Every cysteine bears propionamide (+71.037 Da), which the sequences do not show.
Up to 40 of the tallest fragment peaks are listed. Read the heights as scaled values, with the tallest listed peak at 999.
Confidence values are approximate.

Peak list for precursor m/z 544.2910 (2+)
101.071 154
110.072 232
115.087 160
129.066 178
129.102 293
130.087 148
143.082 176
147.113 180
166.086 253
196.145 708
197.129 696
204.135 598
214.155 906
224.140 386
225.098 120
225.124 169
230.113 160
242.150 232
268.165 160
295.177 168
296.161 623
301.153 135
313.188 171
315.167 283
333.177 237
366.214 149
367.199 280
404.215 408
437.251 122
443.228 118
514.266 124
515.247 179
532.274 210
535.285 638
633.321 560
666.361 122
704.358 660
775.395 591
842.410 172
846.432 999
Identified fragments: 846.43 y9+, 214.16 a2+, 704.36 y7+, 535.29 precursor-H2O++, 296.16 b3-NH3+, 204.14 y2+, 775.40 y8+, 633.32 y6+, 404.22 y4+, 224.14 b2-H2O+, 129.10 y1-H2O+, 315.17 y3-H2O+, 367.20 b4-NH3+, 333.18 y3+, 242.15 b2+, 532.27 y5+, 147.11 y1+, 515.25 y5-NH3+, 143.08 internal AA, 313.19 b3+, 225.12 b2-NH3+, 295.18 b3-H2O+, 115.09 internal AA-CO, 230.11 internal TQ, 101.07 a1+, 366.21 b4-H2O+, 130.09 y1-NH3+, 301.15 internal ATQ, 514.27 y5-H2O+, 666.36 b7-H2O+, 437.25 b5-H2O+
Peptide call: QLAAATQAEGK (prob. 0.99)
Modified residues: none
Elemental formula: C45H78N14O17
Monoisotopic mass: 1086.5669 Da
Precursor mass error: +0.5 ppm
Explained intensity: 79%
Backbone bonds with an ion: 9 of 10
Measured neutral mass: 1086.567 Da
Residues whose order the peaks leave open: Q1-L2

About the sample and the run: Digestion protease: trypsin. Measured on Q Exactive.